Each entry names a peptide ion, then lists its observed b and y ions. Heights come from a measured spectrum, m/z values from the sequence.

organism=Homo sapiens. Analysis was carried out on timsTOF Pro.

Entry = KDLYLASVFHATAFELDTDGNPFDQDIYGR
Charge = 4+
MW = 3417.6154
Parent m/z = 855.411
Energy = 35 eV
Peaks
1) Masse 395.204 Int. 29 = y3+
2) Masse 396.219 Int. 15 = b7++
3) Masse 508.288 Int. 57 = y4+
4) Masse 555.764 Int. 100 = y9++
5) Masse 587.816 Int. 64 = b10++
6) Masse 612.786 Int. 79 = y10++
7) Masse 623.315 Int. 85 = y5+
8) Masse 633.361 Int. 56 = b5+
9) Masse 698.810 Int. 42 = y12++
10) Masse 704.398 Int. 25 = b6+
11) Masse 709.377 Int. 44 = b13++
12) Masse 751.373 Int. 35 = y6+
13) Masse 782.912 Int. 28 = b14++
14) Masse 791.430 Int. 36 = b7+
15) Masse 847.433 Int. 37 = b15++
16) Masse 866.400 Int. 37 = y7+
17) Masse 903.975 Int. 31 = b16++
18) Masse 961.488 Int. 40 = b17++
19) Masse 1012.012 Int. 54 = b18++
20) Masse 1013.469 Int. 56 = y8+
21) Masse 1036.963 Int. 44 = y18++
22) Masse 1098.036 Int. 12 = b20++
23) Masse 1110.521 Int. 54 = y9+
24) Masse 1155.058 Int. 54 = b21++
25) Masse 1174.625 Int. 58 = b10+
26) Masse 1191.535 Int. 42 = y21++
27) Masse 1224.564 Int. 12 = y10+
$$$$

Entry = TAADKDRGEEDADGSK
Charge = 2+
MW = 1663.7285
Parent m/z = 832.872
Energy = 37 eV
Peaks
1) Masse 291.166 Int. 100 = y3+
2) Masse 406.193 Int. 62 = y4+
3) Masse 477.230 Int. 43 = y5+
4) Masse 487.251 Int. 45 = b5+
5) Masse 592.257 Int. 73 = y6+
6) Masse 602.278 Int. 96 = b6+
7) Masse 721.300 Int. 68 = y7+
8) Masse 758.379 Int. 15 = b7+
9) Masse 815.401 Int. 66 = b8+
10) Masse 907.364 Int. 35 = y9+
11) Masse 944.443 Int. 35 = b9+
12) Masse 1063.465 Int. 45 = y10+
13) Masse 1188.513 Int. 51 = b11+
14) Masse 1374.577 Int. 18 = b13+
$$$$

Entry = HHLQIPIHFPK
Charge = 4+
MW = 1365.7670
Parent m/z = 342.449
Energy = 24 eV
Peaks
1) Masse 244.166 Int. 73 = y2+
2) Masse 275.125 Int. 55 = b2+
3) Masse 388.209 Int. 100 = b3+
4) Masse 391.234 Int. 48 = y3+
5) Masse 516.268 Int. 93 = b4+
6) Masse 528.293 Int. 25 = y4+
7) Masse 629.352 Int. 58 = b5+
8) Masse 641.377 Int. 15 = y5+
9) Masse 738.430 Int. 29 = y6+
$$$$

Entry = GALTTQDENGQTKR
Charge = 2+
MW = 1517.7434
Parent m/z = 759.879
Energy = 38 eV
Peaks
1) Masse 343.198 Int. 64 = b4+
2) Masse 404.262 Int. 100 = y3+
3) Masse 444.245 Int. 42 = b5+
4) Masse 589.342 Int. 53 = y5+
5) Masse 687.331 Int. 62 = b7+
6) Masse 703.385 Int. 55 = y6+
7) Masse 816.373 Int. 35 = b8+
8) Masse 947.454 Int. 47 = y8+
9) Masse 1075.513 Int. 79 = y9+
$$$$

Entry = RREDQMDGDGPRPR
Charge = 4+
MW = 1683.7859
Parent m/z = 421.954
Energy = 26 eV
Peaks
1) Masse 221.630 Int. 29 = b3++
2) Masse 263.166 Int. 15 = y4++
3) Masse 272.172 Int. 100 = y2+
4) Masse 279.143 Int. 50 = b4++
5) Masse 291.677 Int. 80 = y5++
6) Masse 313.210 Int. 3 = b2+
7) Masse 343.172 Int. 27 = b5++
8) Masse 377.701 Int. 31 = y7++
9) Masse 408.693 Int. 29 = b6++
10) Masse 428.273 Int. 10 = y3+
11) Masse 435.215 Int. 26 = y8++
12) Masse 442.252 Int. 7 = b3+
13) Masse 466.206 Int. 35 = b7++
14) Masse 494.717 Int. 27 = b8++
15) Masse 500.735 Int. 23 = y9++
16) Masse 552.230 Int. 47 = b9++
17) Masse 557.279 Int. 13 = b4+
18) Masse 564.764 Int. 18 = y10++
19) Masse 580.741 Int. 10 = b10++
20) Masse 582.347 Int. 21 = y5+
21) Masse 622.278 Int. 18 = y11++
22) Masse 629.267 Int. 16 = b11++
23) Masse 685.338 Int. 9 = b5+
24) Masse 686.799 Int. 24 = y12++
25) Masse 697.374 Int. 11 = y6+
26) Masse 754.395 Int. 11 = y7+
27) Masse 869.422 Int. 7 = y8+
$$$$

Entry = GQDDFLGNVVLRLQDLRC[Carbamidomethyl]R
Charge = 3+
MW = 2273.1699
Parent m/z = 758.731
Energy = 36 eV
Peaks
1) Masse 301.114 Int. 68 = b3+
2) Masse 302.671 Int. 100 = y4++
3) Masse 416.141 Int. 66 = b4+
4) Masse 480.756 Int. 49 = y7++
5) Masse 563.210 Int. 46 = b5+
6) Masse 615.348 Int. 28 = y9++
7) Masse 657.844 Int. 37 = b12++
8) Masse 676.294 Int. 27 = b6+
9) Masse 714.417 Int. 49 = y11++
10) Masse 719.362 Int. 33 = y5+
11) Masse 733.315 Int. 34 = b7+
12) Masse 771.438 Int. 23 = y12++
13) Masse 799.949 Int. 70 = y13++
14) Masse 847.358 Int. 36 = b8+
15) Masse 856.491 Int. 48 = y14++
16) Masse 930.025 Int. 74 = y15++
17) Masse 987.539 Int. 54 = y16++
18) Masse 1045.052 Int. 47 = y17++
19) Masse 1109.082 Int. 44 = y18++
$$$$